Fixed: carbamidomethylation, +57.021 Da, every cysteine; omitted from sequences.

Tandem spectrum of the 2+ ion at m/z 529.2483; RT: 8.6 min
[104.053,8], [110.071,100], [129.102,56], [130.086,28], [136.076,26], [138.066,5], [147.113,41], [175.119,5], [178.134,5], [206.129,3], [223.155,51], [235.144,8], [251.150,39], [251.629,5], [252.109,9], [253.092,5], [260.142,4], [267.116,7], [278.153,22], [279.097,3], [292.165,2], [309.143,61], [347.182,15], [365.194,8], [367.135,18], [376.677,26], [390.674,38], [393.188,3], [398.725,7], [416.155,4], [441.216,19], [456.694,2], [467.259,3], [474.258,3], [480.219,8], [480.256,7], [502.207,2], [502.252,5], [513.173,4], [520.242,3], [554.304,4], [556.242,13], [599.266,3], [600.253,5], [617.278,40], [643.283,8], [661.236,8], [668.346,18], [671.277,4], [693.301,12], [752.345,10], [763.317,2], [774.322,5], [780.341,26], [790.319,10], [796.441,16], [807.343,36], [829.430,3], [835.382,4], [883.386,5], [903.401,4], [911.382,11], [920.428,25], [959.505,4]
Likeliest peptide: HLNHDYMK (prob. 99%)
Modified residues: none
Monoisotopic mass: 1056.4811 Da
Precursor mass error: +0.9 ppm
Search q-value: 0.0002
Neutral mass: 1056.482 Da
Peak annotations:
m/z 147.113: y1+
m/z 278.153: y2+
m/z 441.216: y3+
m/z 556.242: y4+
m/z 693.301: y5+
m/z 807.343: y6+
m/z 920.428: y7+
m/z 251.150: b2+
m/z 365.194: b3+
m/z 502.252: b4+
m/z 251.629: b4++
m/z 617.278: b5+
m/z 309.143: b5++
m/z 780.341: b6+
m/z 390.674: b6++
m/z 911.382: b7+
m/z 129.102: y1-H2O+
m/z 130.086: y1-NH3+
m/z 260.142: y2-H2O+
m/z 790.319: y6-NH3+
m/z 903.401: y7-NH3+
m/z 347.182: b3-H2O+
m/z 599.266: b5-H2O+
m/z 600.253: b5-NH3+
m/z 763.317: b6-NH3+
m/z 223.155: a2+
m/z 474.258: a4+
m/z 752.345: a6+
m/z 883.386: a7+
m/z 520.242: parent-H2O++
m/z 252.109: internal NH
m/z 253.092: internal HD
m/z 279.097: internal DY
m/z 367.135: internal NHD
m/z 416.155: internal HDY
m/z 480.219: internal LNHD
m/z 104.053: M immonium
m/z 110.071: H immonium
m/z 136.076: Y immonium

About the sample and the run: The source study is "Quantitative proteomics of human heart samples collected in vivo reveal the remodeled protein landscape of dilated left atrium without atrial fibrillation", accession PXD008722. Sample organism: Homo sapiens. The protease here was trypsin. Setup: Q Exactive, HCD.